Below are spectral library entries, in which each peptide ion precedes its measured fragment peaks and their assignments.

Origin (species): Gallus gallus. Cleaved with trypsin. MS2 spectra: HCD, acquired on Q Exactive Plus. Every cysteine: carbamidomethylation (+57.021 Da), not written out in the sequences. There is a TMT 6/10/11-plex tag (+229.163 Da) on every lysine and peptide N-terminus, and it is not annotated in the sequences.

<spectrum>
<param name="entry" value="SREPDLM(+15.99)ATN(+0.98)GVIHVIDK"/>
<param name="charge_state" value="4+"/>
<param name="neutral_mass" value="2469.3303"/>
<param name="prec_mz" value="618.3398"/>
<Mz>110.071 124.087 166.061 175.119 209.139 230.170 237.135 244.131 248.181 251.151 287.680 371.725 376.275 393.721 407.716 420.761 470.760 479.802 491.302 527.303 537.780 544.326 560.308 568.640 569.307 573.302 578.315 586.385 589.965 590.308 591.822 592.323 600.863 602.337 602.591 604.385 623.815 649.330 663.854 668.839 677.843 681.330 695.848 700.845 703.455 709.841 713.375 727.375 736.384 745.377 758.888 759.376 769.925 783.918 797.406 801.921 814.429 815.919 840.511 848.481 848.980 981.496 1078.595 1079.600</Mz>
<RelativeIntensity>999 28 31 43 96 211 71 29 30 20 26 25 390 33 122 79 29 27 242 35 37 26 24 26 357 32 106 25 41 31 28 28 26 63 41 518 43 149 32 25 165 163 29 23 272 209 68 207 27 136 32 349 35 148 27 50 35 201 74 34 66 21 25 26</RelativeIntensity>
<ann>"Imm-H" "" "" "" "internal-HV-CO" "whole tag" "internal-HV" "" "" "internal-IH" "" "" "y(1)" "" "b(5)++" "y(5)++" "" "" "y(2)" "" "b(7)++" "" "" "" "" "" "" "" "b(14)+++" "" "" "" "" "prec-CH4SO++++" "prec-CH4SO++++ 13C" "y(3)" "b(9)++" "" "" "" "" "b(10)++" "" "b(11)-H2O++" "y(4)" "b(11)++" "" "" "" "" "" "b(12)++" "" "" "b(5)-NH3" "" "b(5)" "b(13)++" "y(5)" "" "" "" "" ""</ann>
</spectrum>
Confidence: high

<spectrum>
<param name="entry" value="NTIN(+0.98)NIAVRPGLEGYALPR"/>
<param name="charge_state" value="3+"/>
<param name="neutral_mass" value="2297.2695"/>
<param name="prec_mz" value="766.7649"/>
<Mz>112.087 115.087 120.081 136.076 140.082 158.092 175.119 198.075 212.138 227.103 230.077 230.170 255.145 272.172 316.217 344.213 376.275 417.267 445.261 450.752 530.351 536.791 558.344 576.360 601.386 613.856 673.371 676.378 699.892 734.913 752.092 760.762 761.090 777.432 787.413 805.431 811.954 813.459 840.469 845.468 862.461 870.973 900.507 908.001 921.999 927.512 943.520 957.516 971.536 975.530 978.042 1000.062 1014.064 1035.057 1062.075 1062.569 1070.591 1071.082 1071.581 1072.579 1079.560 1211.653 1310.731 1381.780</Mz>
<RelativeIntensity>82 95 50 116 73 64 159 46 45 47 73 342 372 174 50 154 125 53 213 67 42 48 204 42 54 174 473 192 46 50 101 91 150 70 268 71 88 999 152 61 62 360 103 63 168 77 127 279 103 51 91 72 144 65 45 85 166 326 522 686 55 75 56 51</RelativeIntensity>
<ann>"Imm-R-NH3" "" "" "Imm-Y" "" "y(1)-NH3" "y(1)" "" "" "" "internal-N(+0.98)N" "whole tag" "y(2)-NH3" "y(2)" "a(1)" "b(1)" "" "a(2)" "b(2)" "y(8)-H2O++" "a(3)" "y(10)++" "b(3)" "" "" "b(9)++" "b(4)" "y(6)" "y(13)++" "" "" "prec-H2O+++" "prec-NH3+++" "" "b(5)" "" "b(13)++" "y(15)++" "b(14)++" "" "y(16)-NH3++" "y(16)++" "" "" "b(15)++" "y(17)++" "" "b(16)++" "b(7)" "y(9)" "y(18)++" "" "b(17)++" "" "" "" "" "" "" "y(10)" "" "y(11)-NH3" "y(12)-NH3" ""</ann>
</spectrum>
Confidence: high